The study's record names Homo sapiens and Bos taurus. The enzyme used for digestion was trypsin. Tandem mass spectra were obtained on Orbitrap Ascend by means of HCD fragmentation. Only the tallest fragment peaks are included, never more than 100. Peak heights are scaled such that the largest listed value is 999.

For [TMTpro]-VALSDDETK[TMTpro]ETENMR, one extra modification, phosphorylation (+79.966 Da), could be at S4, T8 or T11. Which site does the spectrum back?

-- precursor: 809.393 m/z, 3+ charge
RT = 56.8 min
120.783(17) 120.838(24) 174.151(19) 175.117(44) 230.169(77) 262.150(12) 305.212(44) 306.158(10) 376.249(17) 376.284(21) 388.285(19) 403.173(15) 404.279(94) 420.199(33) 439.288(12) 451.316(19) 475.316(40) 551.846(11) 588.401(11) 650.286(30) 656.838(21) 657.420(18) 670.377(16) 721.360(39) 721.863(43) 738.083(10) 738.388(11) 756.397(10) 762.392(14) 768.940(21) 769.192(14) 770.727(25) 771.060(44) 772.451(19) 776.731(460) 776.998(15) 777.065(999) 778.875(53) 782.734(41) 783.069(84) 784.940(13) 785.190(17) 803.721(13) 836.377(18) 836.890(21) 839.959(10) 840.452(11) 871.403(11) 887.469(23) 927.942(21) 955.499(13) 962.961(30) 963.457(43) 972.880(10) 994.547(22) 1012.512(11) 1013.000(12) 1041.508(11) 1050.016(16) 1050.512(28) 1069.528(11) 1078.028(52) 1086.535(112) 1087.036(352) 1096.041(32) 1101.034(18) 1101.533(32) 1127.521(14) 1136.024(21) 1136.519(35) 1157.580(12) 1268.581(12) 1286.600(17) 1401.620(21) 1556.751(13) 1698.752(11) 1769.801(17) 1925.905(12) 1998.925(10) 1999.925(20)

Site assignment: S4 ([TMTpro]-VALS[Phospho]DDETK[TMTpro]ETENMR). It is S4, and not T8, that fits y8++ at 656.838, y9++ at 721.360 and y10++ at 778.875. y5 at 650.286, y9++ at 721.360 and y10++ at 778.875: consistent with S4, not with T11.

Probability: 99%
Assigned peaks:
m/z 175.117: y1
m/z 305.212: whole tag
m/z 306.158: y2
m/z 376.284: a1
m/z 403.173: y3-NH3
m/z 404.279: b1
m/z 420.199: y3
m/z 475.316: b2
m/z 588.401: b3
m/z 650.286: y5
m/z 656.838: y8++
m/z 657.420: b4-H3PO4
m/z 721.360: y9++
m/z 721.863: y9++ iso1
m/z 772.451: b5-H3PO4
m/z 776.731: p-H3PO4+++
m/z 777.065: p-H3PO4+++ iso1
m/z 778.875: y10++
m/z 803.721: p-NH3+++
m/z 839.959: b10-H3PO4++
m/z 887.469: b6-H3PO4
m/z 962.961: y14-H3PO4++
m/z 963.457: y14-H3PO4++ iso1
m/z 1556.751: y10